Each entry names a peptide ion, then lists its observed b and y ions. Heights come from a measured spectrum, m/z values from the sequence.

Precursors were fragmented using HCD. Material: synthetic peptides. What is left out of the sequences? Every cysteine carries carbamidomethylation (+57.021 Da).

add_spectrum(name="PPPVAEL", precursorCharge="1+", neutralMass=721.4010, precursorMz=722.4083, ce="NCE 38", mzs=[195.113, 332.182, 391.234, 462.271, 528.303, 591.314, 625.356], intensities=[100, 30, 110, 110, 160, 80, 1000], ann=["b2", "y3", "b4", "b5", "y5", "b6", "y6"])

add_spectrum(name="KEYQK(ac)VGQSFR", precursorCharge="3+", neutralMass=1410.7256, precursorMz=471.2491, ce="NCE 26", mzs=[175.119, 258.145, 297.653, 322.187, 347.188, 360.190, 409.219, 421.208, 432.240, 438.235, 537.278, 549.267, 594.299, 693.368, 719.372, 818.441, 863.473, 875.462], intensities=[40, 10, 10, 30, 10, 320, 180, 20, 20, 30, 140, 90, 1000, 190, 300, 50, 10, 20], ann=["y1", "b2", "y5^2", "y2", "y6^2", "b5^2", "y3", "b3", "y7^2", "b7^2", "y4", "b4", "y5", "y6", "b5", "b6", "y7", "b7"])

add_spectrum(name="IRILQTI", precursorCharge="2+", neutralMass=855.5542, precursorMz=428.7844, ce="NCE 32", mzs=[132.102, 233.150, 248.684, 270.192, 312.713, 363.237, 383.277, 496.361, 624.419, 725.467], intensities=[700, 390, 70, 180, 50, 60, 200, 870, 1000, 330], ann=["y1", "y2", "b4^2", "b2", "b5^2", "b6^2", "b3", "b4", "b5", "b6"])

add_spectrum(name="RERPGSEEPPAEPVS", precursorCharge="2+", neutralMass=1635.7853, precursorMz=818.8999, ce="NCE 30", mzs=[286.151, 302.171, 431.214, 442.252, 471.225, 519.752, 568.278, 599.304, 603.797, 668.318, 696.356, 716.844, 766.379, 812.401, 825.399, 941.444, 1195.548, 1335.629, 1351.649], intensities=[70, 210, 40, 110, 50, 30, 20, 30, 90, 1000, 600, 90, 290, 160, 20, 340, 50, 60, 30], ann=["b2", "y3", "y4", "b3", "b8^2", "b9^2", "b10^2", "y6", "b11^2", "b12^2", "y7", "b13^2", "b14^2", "b7", "y8", "b8", "y12", "b12", "y13"])

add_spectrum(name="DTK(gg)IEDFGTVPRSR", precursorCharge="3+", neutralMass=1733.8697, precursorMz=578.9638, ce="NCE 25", mzs=[217.082, 258.156, 386.725, 459.220, 460.259, 515.305, 517.773, 572.304, 582.294, 638.836, 701.346, 759.905, 816.373], intensities=[50, 10, 30, 210, 200, 20, 110, 80, 740, 1000, 10, 210, 20], ann=["b2", "y4^2", "y7^2", "b3", "y8^2", "y4", "y9^2", "b4", "y10^2", "y11^2", "b5", "y12^2", "b6"])

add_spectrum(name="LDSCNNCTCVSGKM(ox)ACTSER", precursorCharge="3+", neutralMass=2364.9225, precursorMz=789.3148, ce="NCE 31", mzs=[175.119, 229.118, 316.150, 391.194, 492.241, 528.234, 571.750, 652.272, 701.300, 723.309, 751.823, 831.839, 857.836, 870.344, 888.860, 937.852, 945.882, 1025.897, 1055.461, 1069.413, 1126.927, 1142.493, 1241.561], intensities=[260, 670, 180, 200, 200, 360, 600, 330, 340, 580, 570, 410, 210, 220, 550, 200, 1000, 300, 210, 460, 390, 310, 200], ann=["y1", "b2", "b3", "y3", "y4", "y9^2", "y10^2", "y5", "y12^2", "y6", "y13^2", "y14^2", "b15^2", "y7", "y15^2", "b16^2", "y16^2", "y17^2", "y9", "y18^2", "y19^2", "y10", "y11"])

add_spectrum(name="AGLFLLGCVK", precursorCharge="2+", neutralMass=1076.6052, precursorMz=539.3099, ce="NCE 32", mzs=[129.066, 147.113, 242.150, 246.181, 345.204, 389.218, 406.212, 418.739, 463.233, 502.302, 576.317, 615.386, 689.401, 836.470, 949.554, 1006.575], intensities=[40, 90, 540, 100, 10, 180, 100, 30, 810, 90, 1000, 10, 950, 800, 40, 60], ann=["b2", "y1", "b3", "y2", "y6^2", "b4", "y3", "y7^2", "y4", "b5", "y5", "b6", "y6", "y7", "y8", "y9"])

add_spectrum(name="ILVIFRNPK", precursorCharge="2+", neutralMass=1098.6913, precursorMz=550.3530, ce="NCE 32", mzs=[147.113, 227.175, 244.166, 326.244, 358.208, 387.735, 437.269, 439.328, 493.811, 514.310, 661.378, 742.497, 774.462, 856.540, 873.531, 986.615], intensities=[90, 750, 110, 200, 30, 130, 510, 20, 410, 70, 420, 30, 680, 180, 1000, 160], ann=["y1", "b2", "y2", "b3", "y3", "y6^2", "y7^2", "b4", "y8^2", "y4", "y5", "b6", "y6", "b7", "y7", "y8"])

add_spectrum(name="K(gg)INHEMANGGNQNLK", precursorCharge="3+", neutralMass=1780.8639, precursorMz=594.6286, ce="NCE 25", mzs=[147.113, 260.197, 365.696, 368.690, 374.240, 422.717, 434.211, 469.729, 526.751, 555.261, 607.331, 616.341, 673.363, 713.828, 730.384, 736.374, 818.386, 844.427, 867.414, 915.464, 938.451, 1046.505], intensities=[160, 70, 90, 380, 80, 250, 440, 730, 510, 190, 130, 170, 380, 240, 1000, 180, 120, 660, 260, 400, 380, 90], ann=["y1", "y2", "y7^2", "b5^2", "y3", "y8^2", "b6^2", "b7^2", "b8^2", "b9^2", "b4", "y5", "y6", "y13^2", "y7", "b5", "b14^2", "y8", "b6", "y9", "b7", "y10"])